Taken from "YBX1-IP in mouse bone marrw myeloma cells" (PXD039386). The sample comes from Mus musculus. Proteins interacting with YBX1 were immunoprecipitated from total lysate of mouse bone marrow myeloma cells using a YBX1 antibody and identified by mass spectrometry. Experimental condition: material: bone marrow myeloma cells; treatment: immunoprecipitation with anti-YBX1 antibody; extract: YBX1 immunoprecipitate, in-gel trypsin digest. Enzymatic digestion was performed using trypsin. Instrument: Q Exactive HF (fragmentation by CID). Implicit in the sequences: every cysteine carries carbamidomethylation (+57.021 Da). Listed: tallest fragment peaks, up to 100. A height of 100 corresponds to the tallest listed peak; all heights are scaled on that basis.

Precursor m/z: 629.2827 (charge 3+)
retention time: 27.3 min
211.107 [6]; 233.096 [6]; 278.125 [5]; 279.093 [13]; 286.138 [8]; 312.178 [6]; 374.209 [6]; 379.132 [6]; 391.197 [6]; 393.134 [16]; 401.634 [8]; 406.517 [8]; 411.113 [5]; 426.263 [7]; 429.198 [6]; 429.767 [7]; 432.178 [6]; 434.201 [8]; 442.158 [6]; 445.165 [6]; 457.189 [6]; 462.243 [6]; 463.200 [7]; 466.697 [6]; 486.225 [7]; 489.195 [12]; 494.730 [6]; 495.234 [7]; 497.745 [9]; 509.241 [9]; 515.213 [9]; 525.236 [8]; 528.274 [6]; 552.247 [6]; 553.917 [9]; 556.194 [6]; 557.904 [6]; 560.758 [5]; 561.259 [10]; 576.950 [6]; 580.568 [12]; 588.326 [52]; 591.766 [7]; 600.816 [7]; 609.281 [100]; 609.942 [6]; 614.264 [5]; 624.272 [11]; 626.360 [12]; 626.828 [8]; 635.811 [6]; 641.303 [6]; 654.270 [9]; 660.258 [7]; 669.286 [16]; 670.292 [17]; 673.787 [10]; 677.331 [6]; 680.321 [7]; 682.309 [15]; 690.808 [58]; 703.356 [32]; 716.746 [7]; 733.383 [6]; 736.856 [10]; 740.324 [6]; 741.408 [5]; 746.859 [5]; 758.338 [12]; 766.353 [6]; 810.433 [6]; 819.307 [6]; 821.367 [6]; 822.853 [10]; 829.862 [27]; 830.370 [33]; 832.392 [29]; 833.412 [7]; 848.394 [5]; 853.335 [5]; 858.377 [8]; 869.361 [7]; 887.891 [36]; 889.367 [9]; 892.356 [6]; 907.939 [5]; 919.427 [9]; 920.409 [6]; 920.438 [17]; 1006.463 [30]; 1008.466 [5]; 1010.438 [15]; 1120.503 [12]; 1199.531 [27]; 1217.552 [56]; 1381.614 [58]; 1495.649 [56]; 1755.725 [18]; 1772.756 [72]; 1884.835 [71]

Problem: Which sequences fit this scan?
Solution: INYDYPNSSEDYIHR
Reliability: confident

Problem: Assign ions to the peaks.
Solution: b(2)-NH3 = 211.107 | y(2) = 312.178 | b(3) = 391.197 | int(YDY) = 442.158 | b(4)-NH3 = 489.195 | y(8)-H2O^2 = 494.730 | y(8)-H2O^2 iso1 = 495.234 | int(PNSSE) = 515.213 | y(9)-NH3^2 = 552.247 | y(9)^2 = 560.758 | y(4) = 588.326 | y(10)^2 = 609.281 | b(5) = 669.286 | y(11)-NH3^2 = 682.309 | y(11)^2 = 690.808 | y(5) = 703.356 | b(6) = 766.353 | y(13)^2 = 829.862 | y(13)^2 iso1 = 830.370 | y(6) = 832.392 | y(7) = 919.427 | y(8) = 1006.463 | y(9) = 1120.503 | y(10)-H2O = 1199.531 | y(10) = 1217.552 | y(12) = 1495.649 | y(14)-NH3 = 1755.725 | y(14) = 1772.756

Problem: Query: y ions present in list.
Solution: y2, y4, y5, y6, y7, y8, y9, y10, y11, y12, y13 and y14.